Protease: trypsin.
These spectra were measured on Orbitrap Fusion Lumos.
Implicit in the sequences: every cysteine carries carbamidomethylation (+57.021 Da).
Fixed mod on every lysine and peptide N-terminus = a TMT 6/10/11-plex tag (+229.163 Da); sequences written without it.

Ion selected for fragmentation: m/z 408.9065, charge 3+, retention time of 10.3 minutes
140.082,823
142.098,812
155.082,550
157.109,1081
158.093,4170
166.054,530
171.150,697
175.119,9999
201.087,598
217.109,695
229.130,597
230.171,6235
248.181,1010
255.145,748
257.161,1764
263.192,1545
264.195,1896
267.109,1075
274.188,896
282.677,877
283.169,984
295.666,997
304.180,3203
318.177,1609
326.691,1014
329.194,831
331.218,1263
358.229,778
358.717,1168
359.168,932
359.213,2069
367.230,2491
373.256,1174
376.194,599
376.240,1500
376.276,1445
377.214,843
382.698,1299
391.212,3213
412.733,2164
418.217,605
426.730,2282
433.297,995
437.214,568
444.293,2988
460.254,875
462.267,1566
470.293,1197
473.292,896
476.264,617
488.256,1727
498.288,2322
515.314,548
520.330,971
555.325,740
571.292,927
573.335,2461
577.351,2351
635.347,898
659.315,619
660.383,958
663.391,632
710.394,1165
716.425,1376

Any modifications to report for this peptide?
Modifications to report: none.

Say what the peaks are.
175.119 is y1 +R, 274.188 is y2 +V, 373.256 is y3 +V, 444.293 is y4 +A, 573.335 is y5 +E, 710.394 is y6 +H, 359.213 is b1 +E, 515.314 is b2 +R, 326.691 is b3 2+ +H, 391.212 is b4 2+ +E, 426.730 is b5 2+ +A, 476.264 is b6 2+ +V, 157.109 is y1-H2O, 158.093 is y1-NH3, 257.161 is y2-NH3, 555.325 is y5-H2O, 498.288 is b2-NH3, 635.347 is b3-NH3, 318.177 is b3-NH3 2+, 382.698 is b4-NH3 2+, 418.217 is b5-NH3 2+, 331.218 is a1, 201.087 is int. EA, 267.109 is int. HE, 437.214 is int. HEAV, 230.171 is tag ion

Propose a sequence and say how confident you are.
ERHEAVVR
How sure: 0.99
Lower-ranked matches: none

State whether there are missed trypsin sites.
1, namely after R2.

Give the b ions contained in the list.
b1, b2, b3, b4, b5 and b6.

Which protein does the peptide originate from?
Ensconsin (Map7, O88735), residues 137 to 144.